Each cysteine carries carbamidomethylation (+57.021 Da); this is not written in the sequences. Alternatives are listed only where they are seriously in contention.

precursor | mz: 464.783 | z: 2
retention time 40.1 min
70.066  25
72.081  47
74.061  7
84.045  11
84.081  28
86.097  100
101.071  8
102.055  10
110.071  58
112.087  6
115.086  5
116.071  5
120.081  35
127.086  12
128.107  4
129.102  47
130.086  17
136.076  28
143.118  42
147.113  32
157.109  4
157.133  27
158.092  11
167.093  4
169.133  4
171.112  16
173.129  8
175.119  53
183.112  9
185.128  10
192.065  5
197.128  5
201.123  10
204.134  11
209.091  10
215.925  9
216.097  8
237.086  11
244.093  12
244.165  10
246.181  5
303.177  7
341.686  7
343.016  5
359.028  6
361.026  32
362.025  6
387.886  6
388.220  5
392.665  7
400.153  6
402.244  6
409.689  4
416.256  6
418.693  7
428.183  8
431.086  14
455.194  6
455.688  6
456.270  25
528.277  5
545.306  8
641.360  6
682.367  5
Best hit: REIELLR
Confidence: 15%
Also possible: RELELLR - 15%; REIEILR - 15%; TPSGGKILR - 10%
Observed mass: 927.551 Da
Annotated peaks (first sequence):
m/z 175.119: y1
m/z 528.277: b4
m/z 641.360: b5
m/z 157.109: y1-H2O
m/z 158.092: y1-NH3
m/z 456.270: p-NH3²⁺
m/z 84.045: imm E-H2O
m/z 86.097: imm L/I
m/z 102.055: imm E
m/z 112.087: imm R-NH3

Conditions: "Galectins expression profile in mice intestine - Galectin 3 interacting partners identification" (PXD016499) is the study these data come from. The sample analysed here came from Mus musculus. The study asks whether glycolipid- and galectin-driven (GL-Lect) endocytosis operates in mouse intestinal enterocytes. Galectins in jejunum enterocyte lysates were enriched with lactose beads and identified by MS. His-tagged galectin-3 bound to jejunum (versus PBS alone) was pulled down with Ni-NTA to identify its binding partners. Conditions of this sample: strain: C57BL/6; material: jejunum enterocytes. Protease: trypsin. Fragmented using HCD.